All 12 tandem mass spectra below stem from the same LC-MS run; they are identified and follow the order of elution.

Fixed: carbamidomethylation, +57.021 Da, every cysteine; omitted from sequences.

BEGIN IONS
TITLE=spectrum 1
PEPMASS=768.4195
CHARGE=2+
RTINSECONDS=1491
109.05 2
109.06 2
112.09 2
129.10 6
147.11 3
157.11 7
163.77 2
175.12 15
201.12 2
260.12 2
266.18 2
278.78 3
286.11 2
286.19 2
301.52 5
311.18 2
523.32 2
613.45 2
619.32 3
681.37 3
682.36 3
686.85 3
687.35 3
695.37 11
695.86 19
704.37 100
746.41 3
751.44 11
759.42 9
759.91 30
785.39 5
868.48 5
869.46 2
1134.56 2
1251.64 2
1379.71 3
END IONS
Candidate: RQGAGVSETFTVRK, probability 90%
Modified residues: none
Theoretical neutral mass: 1534.8216 Da
Intensity explained: 33%
Bond coverage: 5 of 13
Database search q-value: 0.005
Peak annotations: {"112.09": "immonium R-NH3", "129.10": "y1-H2O", "147.11": "y1", "286.19": "y2-NH3", "681.37": "y13-H2O++", "686.85": "b13-NH3++", "695.37": "b13++", "751.44": "y6", "759.42": "prec-H2O++", "759.91": "prec-NH3++", "785.39": "b8", "1134.56": "b11", "1251.64": "y12", "1379.71": "y13"}

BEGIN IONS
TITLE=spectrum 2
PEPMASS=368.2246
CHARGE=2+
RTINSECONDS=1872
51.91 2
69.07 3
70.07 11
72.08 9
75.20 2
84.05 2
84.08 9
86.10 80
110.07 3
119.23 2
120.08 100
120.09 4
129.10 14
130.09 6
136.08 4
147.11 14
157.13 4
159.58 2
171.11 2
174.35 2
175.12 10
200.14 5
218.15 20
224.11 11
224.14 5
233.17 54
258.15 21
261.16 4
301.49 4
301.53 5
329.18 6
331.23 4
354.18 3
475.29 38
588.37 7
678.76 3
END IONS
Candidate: FISGLAK, probability 99%
Modified residues: none
Theoretical neutral mass: 734.4327 Da
Intensity explained: 81%
Bond coverage: 5 of 6
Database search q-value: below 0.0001
Peak annotations: {"84.08": "immonium K-NH3", "86.10": "immonium L/I", "120.08": "immonium F", "129.10": "y1-H2O", "130.09": "y1-NH3", "147.11": "y1", "171.11": "internal-GL", "200.14": "y2-H2O", "218.15": "y2", "233.17": "a2", "258.15": "internal-ISG", "261.16": "b2", "329.18": "internal-SGLA", "331.23": "y3", "475.29": "y5", "588.37": "y6"}

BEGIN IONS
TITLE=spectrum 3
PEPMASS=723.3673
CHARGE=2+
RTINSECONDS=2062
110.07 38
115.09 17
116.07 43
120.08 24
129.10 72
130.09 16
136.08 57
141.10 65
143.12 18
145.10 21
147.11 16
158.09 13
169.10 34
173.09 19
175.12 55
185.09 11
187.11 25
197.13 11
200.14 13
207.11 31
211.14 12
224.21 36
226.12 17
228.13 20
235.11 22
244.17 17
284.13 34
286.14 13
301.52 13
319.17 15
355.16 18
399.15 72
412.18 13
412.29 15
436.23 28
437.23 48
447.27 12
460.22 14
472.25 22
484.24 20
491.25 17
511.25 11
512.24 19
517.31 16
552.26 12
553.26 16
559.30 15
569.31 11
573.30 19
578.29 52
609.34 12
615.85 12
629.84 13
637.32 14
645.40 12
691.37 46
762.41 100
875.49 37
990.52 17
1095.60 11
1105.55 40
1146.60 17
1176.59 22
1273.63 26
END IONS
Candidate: TAPADDIALSTASGR, probability 99%
Modified residues: none
Theoretical neutral mass: 1444.7158 Da
Intensity explained: 38%
Bond coverage: 11 of 14
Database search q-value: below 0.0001
Peak annotations: {"145.10": "a2", "158.09": "y1-NH3", "173.09": "b2", "175.12": "y1", "284.13": "internal-PAD", "319.17": "y3", "355.16": "internal-APAD", "399.15": "internal-PADD", "491.25": "y5", "578.29": "y6", "637.32": "y13++", "691.37": "y7", "762.41": "y8", "875.49": "y9", "990.52": "y10", "1105.55": "y11", "1176.59": "y12", "1273.63": "y13"}

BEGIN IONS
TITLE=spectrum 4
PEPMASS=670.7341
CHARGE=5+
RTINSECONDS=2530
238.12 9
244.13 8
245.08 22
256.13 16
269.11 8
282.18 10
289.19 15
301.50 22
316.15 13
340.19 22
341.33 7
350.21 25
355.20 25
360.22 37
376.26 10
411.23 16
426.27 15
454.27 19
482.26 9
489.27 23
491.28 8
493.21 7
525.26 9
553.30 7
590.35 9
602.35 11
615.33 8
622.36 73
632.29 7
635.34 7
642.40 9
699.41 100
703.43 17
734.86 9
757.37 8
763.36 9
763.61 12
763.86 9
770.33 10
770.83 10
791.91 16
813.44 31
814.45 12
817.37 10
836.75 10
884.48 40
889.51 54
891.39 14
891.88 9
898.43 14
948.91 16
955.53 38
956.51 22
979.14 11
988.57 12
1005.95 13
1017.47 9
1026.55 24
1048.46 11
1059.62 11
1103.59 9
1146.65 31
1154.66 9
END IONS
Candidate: VSLDENADFRQPEHEALEDKAAANPLEAAAK, probability 90%
Modified residues: none
Theoretical neutral mass: 3348.6222 Da
Intensity explained: 40%
Bond coverage: 13 of 30
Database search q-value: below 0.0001
Peak annotations: {"282.18": "b3-H2O", "289.19": "y3", "316.15": "internal-SLD", "340.19": "internal-PLE", "350.21": "y7++", "360.22": "y4", "482.26": "internal-PLEAA", "489.27": "y5", "553.30": "internal-PLEAAA", "602.35": "y6", "635.34": "y13++", "699.41": "y7", "813.44": "y8", "884.48": "y9", "955.53": "y10", "979.14": "y27+++", "1017.47": "y28+++", "1026.55": "y11", "1154.66": "y12"}

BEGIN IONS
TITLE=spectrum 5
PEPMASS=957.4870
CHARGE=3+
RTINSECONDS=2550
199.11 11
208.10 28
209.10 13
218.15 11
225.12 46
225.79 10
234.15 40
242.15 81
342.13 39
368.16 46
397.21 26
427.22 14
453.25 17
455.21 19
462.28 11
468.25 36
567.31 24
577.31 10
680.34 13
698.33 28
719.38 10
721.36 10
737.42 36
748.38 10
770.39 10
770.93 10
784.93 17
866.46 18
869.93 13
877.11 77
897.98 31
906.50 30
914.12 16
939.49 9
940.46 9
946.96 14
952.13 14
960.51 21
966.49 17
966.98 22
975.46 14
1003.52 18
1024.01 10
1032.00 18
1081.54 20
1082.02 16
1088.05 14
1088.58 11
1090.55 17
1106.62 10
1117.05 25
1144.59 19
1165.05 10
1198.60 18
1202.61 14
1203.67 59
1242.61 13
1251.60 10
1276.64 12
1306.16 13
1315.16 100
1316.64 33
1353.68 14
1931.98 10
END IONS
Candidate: LQPEDIKDQRELEWSHEGIVAYSK, probability 99%
Modified residues: none
Theoretical neutral mass: 2869.4246 Da
Intensity explained: 54%
Bond coverage: 14 of 23
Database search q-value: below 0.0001
Peak annotations: {"199.11": "y3++", "225.12": "b2-NH3", "234.15": "y2", "242.15": "b2", "342.13": "internal-PED", "397.21": "y3", "455.21": "internal-PEDI", "468.25": "b4", "567.31": "y5", "698.33": "internal-PEDIKD", "737.42": "y7", "866.46": "y8", "877.11": "y22+++", "939.49": "b8", "966.49": "y16++", "966.98": "y16++ 13C", "1003.52": "y9", "1024.01": "y17++", "1088.05": "y18++", "1090.55": "y10", "1144.59": "y19++", "1276.64": "y11", "1306.16": "y22-H2O++", "1315.16": "y22++", "1353.68": "b23-H2O++", "1931.98": "y16"}

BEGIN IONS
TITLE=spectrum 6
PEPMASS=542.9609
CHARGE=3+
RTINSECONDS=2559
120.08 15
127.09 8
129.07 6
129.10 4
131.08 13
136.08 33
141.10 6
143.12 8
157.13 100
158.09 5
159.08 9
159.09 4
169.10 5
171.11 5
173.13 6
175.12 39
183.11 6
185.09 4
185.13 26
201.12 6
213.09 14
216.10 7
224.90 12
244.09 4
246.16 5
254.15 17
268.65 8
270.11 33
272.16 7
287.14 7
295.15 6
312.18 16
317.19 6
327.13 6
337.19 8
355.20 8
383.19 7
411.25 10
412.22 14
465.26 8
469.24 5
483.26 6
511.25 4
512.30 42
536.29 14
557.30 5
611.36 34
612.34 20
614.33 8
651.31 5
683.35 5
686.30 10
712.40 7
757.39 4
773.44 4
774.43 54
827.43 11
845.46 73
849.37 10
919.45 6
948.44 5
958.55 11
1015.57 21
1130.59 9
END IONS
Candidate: ALSAGPDGLAYVTVHR, probability 99%
Modified residues: none
Theoretical neutral mass: 1625.8526 Da
Intensity explained: 73%
Bond coverage: 13 of 15
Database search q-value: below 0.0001
Peak annotations: {"129.07": "internal-AG", "131.08": "internal-SA-CO", "136.08": "immonium Y", "143.12": "internal-GL-CO", "157.13": "a2", "158.09": "y1-NH3", "159.08": "internal-SA", "171.11": "internal-GL", "173.13": "internal-LS-CO", "175.12": "y1", "183.11": "internal-LS-H2O", "185.09": "internal-PD-CO", "185.13": "b2", "201.12": "internal-LS", "213.09": "internal-PD", "216.10": "internal-SAG", "254.15": "b3-H2O", "270.11": "internal-GPD", "272.16": "b3", "295.15": "y2-NH3", "312.18": "y2", "327.13": "internal-GPDG", "383.19": "internal-PDGL", "411.25": "y3", "512.30": "y4", "611.36": "y5", "614.33": "y11++", "651.31": "b8-H2O", "774.43": "y6", "845.46": "y7", "958.55": "y8", "1015.57": "y9", "1130.59": "y10"}

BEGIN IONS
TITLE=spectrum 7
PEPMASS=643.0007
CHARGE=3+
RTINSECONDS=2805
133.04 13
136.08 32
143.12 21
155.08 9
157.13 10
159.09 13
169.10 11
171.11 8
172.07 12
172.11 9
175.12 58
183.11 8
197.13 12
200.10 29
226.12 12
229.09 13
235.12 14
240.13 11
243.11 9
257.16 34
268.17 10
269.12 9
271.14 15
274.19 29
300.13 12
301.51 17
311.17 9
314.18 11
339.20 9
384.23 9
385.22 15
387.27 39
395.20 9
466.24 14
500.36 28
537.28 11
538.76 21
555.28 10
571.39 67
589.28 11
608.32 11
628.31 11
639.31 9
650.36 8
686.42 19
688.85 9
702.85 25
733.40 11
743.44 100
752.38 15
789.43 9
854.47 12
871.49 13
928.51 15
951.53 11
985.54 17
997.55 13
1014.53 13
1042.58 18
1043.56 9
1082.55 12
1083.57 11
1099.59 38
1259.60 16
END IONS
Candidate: GGGIGAAALCGGGGQGDALIVR, probability 99%
Modified residues: only the fixed ones
Theoretical neutral mass: 1925.9741 Da
Intensity explained: 63%
Bond coverage: 15 of 21
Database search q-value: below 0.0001
Peak annotations: {"133.04": "immonium C(cam)", "143.12": "internal-GI-CO", "171.11": "internal-GI", "172.07": "b3", "175.12": "y1", "200.10": "internal-GAA", "229.09": "internal-GGGG", "243.11": "internal-GGQ", "257.16": "y2-NH3", "271.14": "internal-GAAA", "274.19": "y2", "300.13": "internal-GGGQ", "387.27": "y3", "395.20": "b6-H2O", "466.24": "b7-H2O", "500.36": "y4", "537.28": "b8-H2O", "555.28": "b8", "571.39": "y5", "650.36": "b9-H2O", "686.42": "y6", "743.44": "y7", "854.47": "y8-NH3", "871.49": "y8", "928.51": "y9", "985.54": "y10", "1042.58": "y11", "1082.55": "y12-NH3", "1099.59": "y12", "1259.60": "y13"}

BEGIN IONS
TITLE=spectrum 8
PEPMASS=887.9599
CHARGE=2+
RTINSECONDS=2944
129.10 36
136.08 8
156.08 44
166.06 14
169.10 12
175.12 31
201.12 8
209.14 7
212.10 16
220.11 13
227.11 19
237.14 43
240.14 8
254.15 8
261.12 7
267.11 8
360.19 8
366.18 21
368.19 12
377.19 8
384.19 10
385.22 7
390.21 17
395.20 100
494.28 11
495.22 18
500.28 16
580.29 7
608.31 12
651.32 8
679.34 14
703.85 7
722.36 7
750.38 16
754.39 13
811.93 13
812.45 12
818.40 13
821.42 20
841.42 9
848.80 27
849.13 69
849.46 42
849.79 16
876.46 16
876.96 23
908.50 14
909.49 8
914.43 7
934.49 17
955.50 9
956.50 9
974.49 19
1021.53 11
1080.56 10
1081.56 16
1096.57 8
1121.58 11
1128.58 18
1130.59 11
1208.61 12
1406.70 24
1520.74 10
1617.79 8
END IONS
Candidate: VHEELAAALSPYVPAAH, probability 99%
Modified residues: none
Theoretical neutral mass: 1773.9050 Da
Intensity explained: 39%
Bond coverage: 13 of 16
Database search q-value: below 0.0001
Peak annotations: {"136.08": "immonium Y", "156.08": "y1", "209.14": "a2", "227.11": "y2", "237.14": "b2", "240.14": "internal-PAA", "360.19": "internal-PYV", "366.18": "b3", "377.19": "y4-H2O", "395.20": "y4", "494.28": "y5", "495.22": "b4", "608.31": "b5", "679.34": "b6", "750.38": "b7", "754.39": "y7", "821.42": "b8", "841.42": "y8", "934.49": "b9", "1021.53": "b10", "1096.57": "y11"}

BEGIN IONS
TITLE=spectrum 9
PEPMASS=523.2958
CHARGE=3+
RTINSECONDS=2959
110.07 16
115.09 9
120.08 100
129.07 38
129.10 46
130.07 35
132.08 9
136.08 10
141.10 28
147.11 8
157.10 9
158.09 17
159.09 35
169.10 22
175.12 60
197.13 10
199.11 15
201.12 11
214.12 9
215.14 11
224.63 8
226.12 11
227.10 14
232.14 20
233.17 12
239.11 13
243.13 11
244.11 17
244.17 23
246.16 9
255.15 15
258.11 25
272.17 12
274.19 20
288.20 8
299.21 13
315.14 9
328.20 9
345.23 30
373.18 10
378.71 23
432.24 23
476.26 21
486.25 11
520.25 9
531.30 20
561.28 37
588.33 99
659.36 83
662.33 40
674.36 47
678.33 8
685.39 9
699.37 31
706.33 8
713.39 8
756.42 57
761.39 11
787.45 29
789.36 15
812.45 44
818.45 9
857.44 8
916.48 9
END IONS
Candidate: VGGLKEDLPAGWLGR, probability 90%
Modified residues: none
Theoretical neutral mass: 1566.8518 Da
Intensity explained: 51%
Bond coverage: 10 of 14
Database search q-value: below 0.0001
Peak annotations: {"129.07": "internal-AG", "129.10": "a2", "141.10": "internal-PA-CO", "157.10": "b2", "158.09": "y1-NH3", "159.09": "immonium W", "169.10": "internal-PA", "175.12": "y1", "214.12": "b3", "226.12": "internal-PAG", "232.14": "y2", "244.11": "internal-GW", "299.21": "internal-GLK", "315.14": "internal-AGW", "328.20": "y3-NH3", "345.23": "y3", "378.71": "y7++", "531.30": "y4", "588.33": "y5", "659.36": "y6", "699.37": "b7", "756.42": "y7", "812.45": "b8"}

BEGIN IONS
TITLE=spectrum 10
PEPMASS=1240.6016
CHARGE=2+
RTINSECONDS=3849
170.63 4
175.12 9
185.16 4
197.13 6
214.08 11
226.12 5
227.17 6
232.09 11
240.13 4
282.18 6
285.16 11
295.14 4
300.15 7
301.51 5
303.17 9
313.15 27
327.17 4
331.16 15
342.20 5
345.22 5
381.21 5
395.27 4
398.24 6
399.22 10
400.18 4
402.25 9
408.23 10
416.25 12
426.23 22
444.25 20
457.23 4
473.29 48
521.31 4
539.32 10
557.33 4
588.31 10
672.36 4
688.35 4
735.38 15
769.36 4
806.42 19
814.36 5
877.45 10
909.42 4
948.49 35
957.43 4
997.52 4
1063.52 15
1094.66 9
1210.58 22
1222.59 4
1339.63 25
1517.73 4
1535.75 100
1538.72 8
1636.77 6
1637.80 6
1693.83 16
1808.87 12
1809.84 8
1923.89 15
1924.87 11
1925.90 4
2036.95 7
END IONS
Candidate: SGSVLLDDGTPVEFDAAAFDAGGLR, probability 99%
Modified residues: none
Theoretical neutral mass: 2479.1867 Da
Intensity explained: 74%
Bond coverage: 19 of 24
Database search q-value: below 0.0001
Peak annotations: {"175.12": "y1", "197.13": "internal-PV", "214.08": "b3-H2O", "227.17": "internal-LL", "232.09": "b3", "303.17": "a4", "313.15": "b4-H2O", "331.16": "b4", "342.20": "internal-LLD", "345.22": "y3", "402.25": "y4", "416.25": "a5", "426.23": "b5-H2O", "444.25": "b5", "473.29": "y5", "539.32": "b6-H2O", "557.33": "b6", "588.31": "y6", "672.36": "b7", "735.38": "y7", "806.42": "y8", "877.45": "y9", "948.49": "y10", "1063.52": "y11", "1210.58": "y12", "1339.63": "y13", "1517.73": "y15-H2O", "1535.75": "y15", "1693.83": "y17", "1808.87": "y18", "1923.89": "y19", "2036.95": "y20"}

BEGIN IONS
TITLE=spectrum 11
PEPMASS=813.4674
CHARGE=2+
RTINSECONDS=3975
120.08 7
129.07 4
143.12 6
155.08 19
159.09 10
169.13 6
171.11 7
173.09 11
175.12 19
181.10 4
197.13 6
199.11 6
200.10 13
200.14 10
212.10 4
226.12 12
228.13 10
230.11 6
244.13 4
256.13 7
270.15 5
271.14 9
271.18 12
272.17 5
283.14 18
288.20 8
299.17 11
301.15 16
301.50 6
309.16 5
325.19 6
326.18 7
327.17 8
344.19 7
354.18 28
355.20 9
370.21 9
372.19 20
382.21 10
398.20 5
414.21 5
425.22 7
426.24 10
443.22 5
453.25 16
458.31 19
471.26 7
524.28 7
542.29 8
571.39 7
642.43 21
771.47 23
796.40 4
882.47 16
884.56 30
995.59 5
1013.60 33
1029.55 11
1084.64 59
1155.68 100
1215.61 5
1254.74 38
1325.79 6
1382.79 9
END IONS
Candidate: ATAGAVAAELEALGLIR, probability 99%
Modified residues: none
Theoretical neutral mass: 1624.9148 Da
Intensity explained: 75%
Bond coverage: 14 of 16
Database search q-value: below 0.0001
Peak annotations: {"129.07": "internal-AG", "143.12": "internal-AV-CO", "155.08": "b2-H2O", "171.11": "internal-AV", "173.09": "b2", "175.12": "y1", "200.10": "internal-AGA", "212.10": "internal-TAG-H2O", "226.12": "b3-H2O", "228.13": "internal-GAV", "230.11": "internal-TAG", "244.13": "b3", "271.18": "y2-NH3", "283.14": "b4-H2O", "288.20": "y2", "299.17": "internal-AGAV", "301.15": "b4", "344.19": "a5", "354.18": "b5-H2O", "372.19": "b5", "453.25": "b6-H2O", "458.31": "y4", "471.26": "b6", "524.28": "b7-H2O", "542.29": "b7", "571.39": "y5", "642.43": "y6", "771.47": "y7", "884.56": "y8", "995.59": "y9-H2O", "1013.60": "y9", "1084.64": "y10", "1155.68": "y11", "1254.74": "y12", "1325.79": "y13", "1382.79": "y14"}

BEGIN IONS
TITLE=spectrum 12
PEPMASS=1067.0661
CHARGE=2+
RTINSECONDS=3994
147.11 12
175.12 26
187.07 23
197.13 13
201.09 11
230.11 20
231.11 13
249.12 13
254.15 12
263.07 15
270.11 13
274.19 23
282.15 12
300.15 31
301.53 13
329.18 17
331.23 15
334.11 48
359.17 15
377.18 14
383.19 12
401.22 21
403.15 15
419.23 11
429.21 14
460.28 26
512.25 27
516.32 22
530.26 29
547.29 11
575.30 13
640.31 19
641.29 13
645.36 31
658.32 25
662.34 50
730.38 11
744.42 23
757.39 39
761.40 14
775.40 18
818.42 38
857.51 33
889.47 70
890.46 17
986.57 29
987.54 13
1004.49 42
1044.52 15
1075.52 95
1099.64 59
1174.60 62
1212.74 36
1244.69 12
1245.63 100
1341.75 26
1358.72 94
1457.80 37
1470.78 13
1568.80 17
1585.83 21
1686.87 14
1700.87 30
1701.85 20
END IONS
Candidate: EGLFTQVLAVADAGVSDEALK, probability 90%
Modified residues: none
Theoretical neutral mass: 2132.1001 Da
Intensity explained: 61%
Bond coverage: 18 of 20
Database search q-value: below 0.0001
Peak annotations: {"147.11": "y1", "187.07": "b2", "201.09": "internal-EA", "230.11": "internal-TQ", "231.11": "internal-FT-H2O", "249.12": "internal-FT", "282.15": "b3-H2O", "300.15": "b3", "329.18": "internal-TQV", "331.23": "y3", "359.17": "internal-FTQ-H2O", "377.18": "internal-FTQ", "403.15": "internal-SDEA", "419.23": "internal-GLFT", "429.21": "b4-H2O", "460.28": "y4", "530.26": "b5-H2O", "575.30": "y5", "658.32": "b6-H2O", "662.34": "y6", "757.39": "b7-H2O", "761.40": "y7", "775.40": "b7", "818.42": "y8", "889.47": "y9", "1004.49": "y10", "1075.52": "y11", "1174.60": "y12", "1245.63": "y13", "1358.72": "y14", "1457.80": "y15", "1568.80": "y16-NH3", "1585.83": "y16", "1686.87": "y17"}

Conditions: The specimen is from Streptomyces peucetius subsp. caesius. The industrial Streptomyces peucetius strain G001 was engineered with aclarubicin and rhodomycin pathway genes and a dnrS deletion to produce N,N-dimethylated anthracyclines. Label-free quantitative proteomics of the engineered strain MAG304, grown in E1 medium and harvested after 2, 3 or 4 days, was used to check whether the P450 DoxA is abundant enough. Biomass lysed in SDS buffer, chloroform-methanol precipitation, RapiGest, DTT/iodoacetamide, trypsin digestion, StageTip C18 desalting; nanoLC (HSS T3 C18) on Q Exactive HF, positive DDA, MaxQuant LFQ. enzyme=trypsin. Precursors were fragmented using HCD; instrument: Q Exactive HF.